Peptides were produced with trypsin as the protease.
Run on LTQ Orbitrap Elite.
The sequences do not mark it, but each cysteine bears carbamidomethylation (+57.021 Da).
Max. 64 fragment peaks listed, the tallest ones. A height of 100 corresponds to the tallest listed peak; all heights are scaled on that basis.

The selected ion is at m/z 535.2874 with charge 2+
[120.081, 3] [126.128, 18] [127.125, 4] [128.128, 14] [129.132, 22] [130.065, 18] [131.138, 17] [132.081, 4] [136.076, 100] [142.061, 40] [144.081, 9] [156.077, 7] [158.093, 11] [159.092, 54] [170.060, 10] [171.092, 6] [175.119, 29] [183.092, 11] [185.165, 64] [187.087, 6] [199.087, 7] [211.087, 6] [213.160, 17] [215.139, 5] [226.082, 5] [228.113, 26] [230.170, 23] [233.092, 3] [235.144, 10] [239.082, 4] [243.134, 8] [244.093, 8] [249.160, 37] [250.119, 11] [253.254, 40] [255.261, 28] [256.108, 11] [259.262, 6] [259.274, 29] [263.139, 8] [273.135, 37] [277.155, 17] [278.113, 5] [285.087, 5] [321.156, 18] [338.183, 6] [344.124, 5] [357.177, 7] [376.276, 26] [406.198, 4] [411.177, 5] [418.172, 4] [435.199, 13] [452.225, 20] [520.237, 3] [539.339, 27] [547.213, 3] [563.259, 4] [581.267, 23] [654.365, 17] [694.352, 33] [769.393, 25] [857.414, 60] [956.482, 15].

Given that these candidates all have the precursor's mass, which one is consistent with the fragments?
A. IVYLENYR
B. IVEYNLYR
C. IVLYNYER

IVYLENYR, candidate A. b and y ions matched: 8 for A, 5 for B and 5 for C.

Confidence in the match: almost certain, 99%
Ion assignments: imm(Y) = 136.076, a2 = 185.165, y6 = 857.414, y5 = 694.352, y1 = 175.119, y4 = 581.267, y3 = 452.225, y2-NH3 = 321.156, b2 = 213.160, y7 = 956.482, y3-NH3 = 435.199, y1-NH3 = 158.093, internal LEN = 357.177, y2 = 338.183, internal YLE = 406.198, y4-H2O = 563.259, internal YLEN = 520.237